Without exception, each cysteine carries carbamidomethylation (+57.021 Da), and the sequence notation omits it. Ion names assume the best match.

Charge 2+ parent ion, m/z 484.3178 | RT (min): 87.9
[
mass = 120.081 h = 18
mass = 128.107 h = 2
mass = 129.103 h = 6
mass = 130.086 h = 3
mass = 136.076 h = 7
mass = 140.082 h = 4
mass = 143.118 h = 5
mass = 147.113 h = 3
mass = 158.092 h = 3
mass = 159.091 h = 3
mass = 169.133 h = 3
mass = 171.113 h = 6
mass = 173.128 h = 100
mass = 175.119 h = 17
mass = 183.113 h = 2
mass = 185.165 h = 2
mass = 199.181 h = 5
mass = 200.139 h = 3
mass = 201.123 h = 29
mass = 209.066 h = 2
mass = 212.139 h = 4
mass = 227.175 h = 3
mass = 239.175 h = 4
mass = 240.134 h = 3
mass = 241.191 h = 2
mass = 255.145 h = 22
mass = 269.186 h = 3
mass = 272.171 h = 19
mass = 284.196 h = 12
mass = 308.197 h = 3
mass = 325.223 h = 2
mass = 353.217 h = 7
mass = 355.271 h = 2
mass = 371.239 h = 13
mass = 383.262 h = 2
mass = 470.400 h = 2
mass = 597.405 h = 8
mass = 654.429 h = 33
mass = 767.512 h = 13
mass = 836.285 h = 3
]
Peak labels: 175.119 y1 +R, 272.171 y2 +P, 371.239 y3 +V, 654.429 y6 +GLL, 767.512 y7 +L, 201.123 b2 +SL, 158.092 y1-NH3, 255.145 y2-NH3, 183.113 b2-H2O, 353.217 b4-H2O, 173.128 a2, 143.118 internal-LG-CO, 171.113 internal-LG, 199.181 internal-LL-CO, 227.175 internal-LL, 284.196 internal-LLG, 383.262 internal-GLLV
ID: SLLGLLVPR 98%
Calculated mass: 966.6226 Da; Mass error: -1.6 ppm; Bond coverage: 5 of 8; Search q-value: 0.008; Protein match: Putative AMP-dependent synthetase and ligase (BN381_80291, R4Z6Z3); Location: 119-127

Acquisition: Proteins were subjected to digestion with trypsin. Fragmentation was carried out by HCD, with Q Exactive Plus as the instrument.